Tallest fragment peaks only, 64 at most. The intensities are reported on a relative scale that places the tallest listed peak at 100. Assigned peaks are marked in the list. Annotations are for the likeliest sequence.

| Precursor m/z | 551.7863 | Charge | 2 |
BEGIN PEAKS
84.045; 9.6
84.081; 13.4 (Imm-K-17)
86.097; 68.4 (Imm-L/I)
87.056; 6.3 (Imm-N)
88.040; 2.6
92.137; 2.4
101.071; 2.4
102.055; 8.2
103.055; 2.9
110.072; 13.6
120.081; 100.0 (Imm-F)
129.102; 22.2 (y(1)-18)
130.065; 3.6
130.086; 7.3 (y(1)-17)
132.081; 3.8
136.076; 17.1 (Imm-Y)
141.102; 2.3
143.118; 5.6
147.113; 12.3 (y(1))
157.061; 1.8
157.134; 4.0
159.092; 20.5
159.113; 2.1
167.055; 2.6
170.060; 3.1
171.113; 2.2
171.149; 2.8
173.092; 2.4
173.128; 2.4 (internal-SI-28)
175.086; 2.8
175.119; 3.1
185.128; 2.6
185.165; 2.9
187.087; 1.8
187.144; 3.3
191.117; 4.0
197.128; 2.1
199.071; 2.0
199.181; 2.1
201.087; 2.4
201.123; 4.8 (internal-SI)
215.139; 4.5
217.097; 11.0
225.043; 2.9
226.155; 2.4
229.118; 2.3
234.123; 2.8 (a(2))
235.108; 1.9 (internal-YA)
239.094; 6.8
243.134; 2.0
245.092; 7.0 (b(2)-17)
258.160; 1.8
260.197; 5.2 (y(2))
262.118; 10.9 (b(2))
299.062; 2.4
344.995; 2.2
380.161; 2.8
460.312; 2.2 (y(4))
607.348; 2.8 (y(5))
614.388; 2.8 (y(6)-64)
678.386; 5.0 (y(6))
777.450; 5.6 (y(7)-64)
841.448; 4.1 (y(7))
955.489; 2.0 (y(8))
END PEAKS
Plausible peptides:
  FNYAM(ox)SILK | almost certain, 99%
Modifications: oxidation on M5
Elemental formula: C51H79N11O14S
Precursor mass error: +4.7 ppm
Explained intensity: 64%
Precursor neutral mass: 1101.558 Da
Order taken from the database: S6-I7

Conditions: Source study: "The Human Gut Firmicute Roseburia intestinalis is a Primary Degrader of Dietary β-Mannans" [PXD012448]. The sample originates from Roseburia intestinalis L1-82. Experimental condition: strain: L1-82; genome: PRJNA30005; medium: YCFA with 0.5% acetylated galactoglucomannan; time: mid-exponential phase. Protease: trypsin. Instrument and fragmentation method: Q Exactive, HCD.